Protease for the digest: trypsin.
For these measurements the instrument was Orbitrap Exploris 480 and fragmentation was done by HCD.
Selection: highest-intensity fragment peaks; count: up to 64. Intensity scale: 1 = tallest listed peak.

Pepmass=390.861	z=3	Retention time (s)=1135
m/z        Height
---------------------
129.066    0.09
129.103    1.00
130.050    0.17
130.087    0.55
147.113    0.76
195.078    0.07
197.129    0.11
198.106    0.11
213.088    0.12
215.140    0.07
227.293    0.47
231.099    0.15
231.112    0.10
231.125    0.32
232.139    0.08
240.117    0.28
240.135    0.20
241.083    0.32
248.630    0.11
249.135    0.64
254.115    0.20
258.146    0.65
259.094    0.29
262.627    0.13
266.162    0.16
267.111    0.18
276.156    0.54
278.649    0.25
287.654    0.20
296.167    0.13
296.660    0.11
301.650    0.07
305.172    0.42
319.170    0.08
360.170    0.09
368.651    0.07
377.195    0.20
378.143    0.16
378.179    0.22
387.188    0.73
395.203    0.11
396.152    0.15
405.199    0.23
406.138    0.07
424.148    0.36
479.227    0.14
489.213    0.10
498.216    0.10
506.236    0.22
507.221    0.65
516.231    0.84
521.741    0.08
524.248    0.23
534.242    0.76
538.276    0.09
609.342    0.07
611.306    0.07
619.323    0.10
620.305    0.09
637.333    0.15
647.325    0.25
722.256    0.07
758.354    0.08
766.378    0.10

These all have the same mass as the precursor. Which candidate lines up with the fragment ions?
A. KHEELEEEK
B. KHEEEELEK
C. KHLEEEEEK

A, i.e. KHEELEEEK.

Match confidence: firm
Fragment assignments:
m/z 147.113: y1
m/z 276.156: y2
m/z 405.199: y3
m/z 534.242: y4
m/z 647.325: y5
m/z 521.741: y8^2
m/z 266.162: b2
m/z 395.203: b3
m/z 198.106: b3^2
m/z 524.248: b4
m/z 262.627: b4^2
m/z 637.333: b5
m/z 319.170: b5^2
m/z 766.378: b6
m/z 129.103: y1-H2O
m/z 130.087: y1-NH3
m/z 258.146: y2-H2O
m/z 387.188: y3-H2O
m/z 516.231: y4-H2O
m/z 758.354: y6-H2O
m/z 249.135: b2-NH3
m/z 377.195: b3-H2O
m/z 378.179: b3-NH3
m/z 506.236: b4-H2O
m/z 507.221: b4-NH3
m/z 254.115: b4-NH3^2
m/z 619.323: b5-H2O
m/z 620.305: b5-NH3
m/z 231.099: int(EE-CO)
m/z 241.083: int(EE-H2O)
m/z 259.094: int(EE)
m/z 267.111: int(HE)
m/z 378.143: int(HEE-H2O)
m/z 396.152: int(HEE)